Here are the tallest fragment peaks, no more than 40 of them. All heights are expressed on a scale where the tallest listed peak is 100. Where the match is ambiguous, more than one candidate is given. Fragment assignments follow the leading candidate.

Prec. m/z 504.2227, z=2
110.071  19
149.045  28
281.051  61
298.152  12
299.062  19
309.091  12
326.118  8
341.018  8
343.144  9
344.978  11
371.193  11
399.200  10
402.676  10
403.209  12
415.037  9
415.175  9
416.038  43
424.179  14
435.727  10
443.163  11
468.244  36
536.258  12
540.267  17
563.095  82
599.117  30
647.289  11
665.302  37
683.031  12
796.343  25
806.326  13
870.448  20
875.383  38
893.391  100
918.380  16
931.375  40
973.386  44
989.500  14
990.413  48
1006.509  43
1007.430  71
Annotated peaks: 298.152: y3; 399.200: y4; 536.258: y5; 665.302: y6; 796.343: y7; 893.391: y8; 343.144: b3; 424.179: b7^2+; 918.380: b8; 647.289: y6-H2O; 875.383: y8-H2O; 326.118: b3-NH3; 415.175: b7-H2O^2+; 1007.430: precursor; 110.071: imm(H)
Candidates, best first:
  NPMEHTHAA | 99%
Modifications: none; Monoisotopic mass: 1006.4291 Da; Explained intensity: 38%; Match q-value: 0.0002; Source protein: Protein FAM222B (FAM222B, Q8WU58); Taxon: Homo sapiens
Another precursor seems to contribute: HPPAHPPPSA, 2+, precursor 504.26. Ions: 371.193: y4; 403.209: b4; 468.244: y5; 540.267: b5; 870.448: y9

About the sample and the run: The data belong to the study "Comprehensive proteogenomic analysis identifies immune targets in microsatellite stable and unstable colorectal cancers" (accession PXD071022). Sample from Homo sapiens. Conditions of this sample: material: primary tumor tissue (large intestine); clinical group: mucinous adenocarcinoma; extract: HLA class I peptides (W6/32 immunoprecipitation). No protease digestion was performed before the peptides were measured. What were the spectra measured on? Orbitrap Ascend.